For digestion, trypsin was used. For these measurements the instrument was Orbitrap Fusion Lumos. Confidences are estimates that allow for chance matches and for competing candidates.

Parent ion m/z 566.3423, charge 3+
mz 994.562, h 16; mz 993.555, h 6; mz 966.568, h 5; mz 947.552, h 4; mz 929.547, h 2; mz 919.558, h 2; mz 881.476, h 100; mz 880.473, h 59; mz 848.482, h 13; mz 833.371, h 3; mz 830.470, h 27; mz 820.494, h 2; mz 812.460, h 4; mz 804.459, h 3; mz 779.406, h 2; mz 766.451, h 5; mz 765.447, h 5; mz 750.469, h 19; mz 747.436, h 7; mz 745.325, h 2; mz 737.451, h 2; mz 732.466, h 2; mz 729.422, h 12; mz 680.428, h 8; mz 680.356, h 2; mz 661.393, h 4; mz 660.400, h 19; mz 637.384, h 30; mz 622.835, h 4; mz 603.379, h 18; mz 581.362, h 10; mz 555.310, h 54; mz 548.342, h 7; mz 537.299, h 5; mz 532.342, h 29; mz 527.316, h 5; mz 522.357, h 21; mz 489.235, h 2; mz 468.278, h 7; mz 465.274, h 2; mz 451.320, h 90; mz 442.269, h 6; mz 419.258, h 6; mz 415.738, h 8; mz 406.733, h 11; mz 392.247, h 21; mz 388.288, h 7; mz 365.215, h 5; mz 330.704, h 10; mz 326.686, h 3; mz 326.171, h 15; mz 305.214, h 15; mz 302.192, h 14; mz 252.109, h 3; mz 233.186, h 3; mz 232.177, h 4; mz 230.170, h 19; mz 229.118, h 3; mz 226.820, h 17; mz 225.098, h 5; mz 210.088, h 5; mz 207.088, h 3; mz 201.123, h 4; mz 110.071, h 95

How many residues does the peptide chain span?
Residue count: 12.

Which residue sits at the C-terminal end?
K, lysine.

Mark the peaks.
451.320 y1 | 522.357 y2 | 637.384 y3 | 750.469 y4 | 419.258 b2 | 532.342 b3 | 603.379 b4 | 660.400 b5 | 747.436 b6 | 848.482 b7 | 947.552 b8 | 729.422 b6-H2O | 830.470 b7-H2O | 929.547 b8-H2O | 919.558 a8 | 305.214 whole tag

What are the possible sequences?
[+304.2071]-GGLAGSTVLDAK[+304.2071] - confident, 99%

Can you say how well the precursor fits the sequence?
The mass error is +2.0 ppm, as the calculated m/z is 566.3412.

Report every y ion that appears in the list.
y1, y2, y3 and y4.

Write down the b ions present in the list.
b2, b3, b4, b5, b6, b7 and b8.